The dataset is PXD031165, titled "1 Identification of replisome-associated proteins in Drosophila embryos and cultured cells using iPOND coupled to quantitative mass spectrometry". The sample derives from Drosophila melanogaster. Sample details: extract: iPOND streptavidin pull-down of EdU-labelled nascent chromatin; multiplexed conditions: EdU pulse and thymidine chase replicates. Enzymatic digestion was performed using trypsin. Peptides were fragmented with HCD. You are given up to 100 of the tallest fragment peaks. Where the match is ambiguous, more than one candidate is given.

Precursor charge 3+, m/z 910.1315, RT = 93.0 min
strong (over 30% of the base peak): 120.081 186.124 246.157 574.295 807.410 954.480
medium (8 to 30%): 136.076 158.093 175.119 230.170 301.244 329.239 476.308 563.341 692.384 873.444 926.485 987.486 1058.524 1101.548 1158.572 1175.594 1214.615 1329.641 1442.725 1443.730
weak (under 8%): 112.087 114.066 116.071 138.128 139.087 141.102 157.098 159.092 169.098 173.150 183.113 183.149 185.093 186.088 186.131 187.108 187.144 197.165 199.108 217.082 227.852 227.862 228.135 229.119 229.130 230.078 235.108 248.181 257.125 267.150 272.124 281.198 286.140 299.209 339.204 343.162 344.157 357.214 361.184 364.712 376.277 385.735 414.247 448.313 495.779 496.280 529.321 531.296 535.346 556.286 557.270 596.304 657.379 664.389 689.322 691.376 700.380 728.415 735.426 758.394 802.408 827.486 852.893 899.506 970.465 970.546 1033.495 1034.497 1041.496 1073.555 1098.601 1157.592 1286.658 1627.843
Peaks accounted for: 175.12 y1 +R; 246.16 y2 +A; 361.18 y3 +D; 574.30 y5 +NV; 689.32 y6 +D; 802.41 y7 +L; 873.44 y8 +A; 987.49 y9 +N; 1058.52 y10 +A; 1157.59 y11 +V; 1214.62 y12 +G; 1329.64 y13 +D; 1442.73 y14 +L; 1286.66 b9; 700.38 b10(2+) +L; 158.09 y1-NH3; 344.16 y3-NH3; 556.29 y5-H2O; 557.27 y5-NH3; 970.47 y9-NH3; 1041.50 y10-NH3; 691.38 b10-H2O(2+); 1175.59 b20-H2O(2+); 157.10 int GV; 186.09 int AN; 217.08 int SE; 228.14 int GVA; 229.12 int LD; 230.08 int DN; 235.11 int FS; 257.13 int ANA; 272.12 int DGV; 286.14 int LDG; 343.16 int LDN; 112.09 imm R-NH3; 120.08 imm F; 230.17 tag ion; 1443.73 y14 iso1
Call: VFSEDFFGK(+229.16)LDGVANALDNVDAR
Certainty: probable
Also possible: VSFEDFFGK(+229.16)LDGVANALDNVDAR [unlikely]
The peaks leave doubt about the order of one residue pair.
Calculated monoisotopic mass: 2727.3707 Da
Precursor mass error: +0.7 ppm
Matched intensity: 50%
Bond coverage: 13 of 22
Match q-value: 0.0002
Protein's organism: Drosophila melanogaster
Neutral mass: 2727.373 Da